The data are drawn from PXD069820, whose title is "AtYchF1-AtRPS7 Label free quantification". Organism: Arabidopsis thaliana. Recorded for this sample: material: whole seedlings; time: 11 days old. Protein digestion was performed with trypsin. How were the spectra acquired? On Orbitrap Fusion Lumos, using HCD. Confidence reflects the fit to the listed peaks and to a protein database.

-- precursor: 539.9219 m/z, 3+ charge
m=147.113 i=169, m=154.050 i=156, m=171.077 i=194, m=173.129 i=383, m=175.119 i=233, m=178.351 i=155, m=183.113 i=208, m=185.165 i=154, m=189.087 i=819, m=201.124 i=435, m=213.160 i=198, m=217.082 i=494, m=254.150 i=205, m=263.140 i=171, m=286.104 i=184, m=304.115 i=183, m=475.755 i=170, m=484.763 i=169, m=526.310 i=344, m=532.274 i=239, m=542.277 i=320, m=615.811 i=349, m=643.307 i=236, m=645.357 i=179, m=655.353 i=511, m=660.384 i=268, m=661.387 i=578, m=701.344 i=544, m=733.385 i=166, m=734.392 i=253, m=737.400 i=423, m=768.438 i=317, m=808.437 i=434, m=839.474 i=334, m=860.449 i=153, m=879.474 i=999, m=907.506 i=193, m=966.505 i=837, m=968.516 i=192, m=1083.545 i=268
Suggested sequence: SEGNFDEAIEHLTR (99%)
Modifications: none | Elemental formula: C68H104N20O26 | Theoretical neutral mass: 1616.7431 Da | Precursor error: +0.5 ppm | Backbone bonds with an ion: 9 of 13 | Peptide ends: one end was not made by the enzyme | Residues whose order the peaks leave open: S1-E2, G3-N4, H11-T13
Fragment matches: y1 at 175.119; a2 at 189.087; b2 at 217.082; y8-H2O^2+ at 475.755; y8^2+ at 484.763; y4 at 526.310; y9^2+ at 542.277; y10^2+ at 615.811; y5 at 655.353; y12^2+ at 701.344; y6 at 768.438; y7 at 839.474; y8 at 968.516; y9 at 1083.545